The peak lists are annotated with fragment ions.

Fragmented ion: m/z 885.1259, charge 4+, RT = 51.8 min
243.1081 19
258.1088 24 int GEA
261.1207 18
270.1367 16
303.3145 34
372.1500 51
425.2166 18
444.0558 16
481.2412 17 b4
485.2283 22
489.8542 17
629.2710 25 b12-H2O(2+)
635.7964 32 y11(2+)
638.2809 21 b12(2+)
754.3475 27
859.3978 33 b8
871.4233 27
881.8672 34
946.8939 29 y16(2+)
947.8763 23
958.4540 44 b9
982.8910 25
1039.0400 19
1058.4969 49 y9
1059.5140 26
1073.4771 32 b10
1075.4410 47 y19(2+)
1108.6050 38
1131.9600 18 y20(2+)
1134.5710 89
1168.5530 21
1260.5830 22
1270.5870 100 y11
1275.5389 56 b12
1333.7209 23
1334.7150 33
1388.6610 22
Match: IEHTYTGGVDSDLGEAMSDC[Propionamide]DPDGPLMC[Propionamide]HTTK, probability 90%
PTMs: propionamide on C20 and propionamide on C28
Precursor mass error: -2.7 ppm
Share of listed intensity explained: 45%
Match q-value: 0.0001
Source protein: 116 kDa U5 small nuclear ribonucleoprotein component (Eftud2, O08810)
Observed mass: 3536.474 Da
Order not fixed by the main ion series: I1-T4, Y5-G8, S11-D12, G14-A16, M17-D21, P22-D23, G24-K32

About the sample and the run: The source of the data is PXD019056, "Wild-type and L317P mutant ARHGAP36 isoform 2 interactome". Species sampled: Mus musculus. Experimental condition: strain: NIH-3T3; material: fibroblast cells; treatment: retroviral transduction of ARHGAP36-LAP; time: 24 hours after transduction; medium: DMEM with 10% calf serum; extract: LAP tandem affinity purification (anti-GFP and S-protein beads), on-bead digest. Proteins were subjected to digestion with trypsin.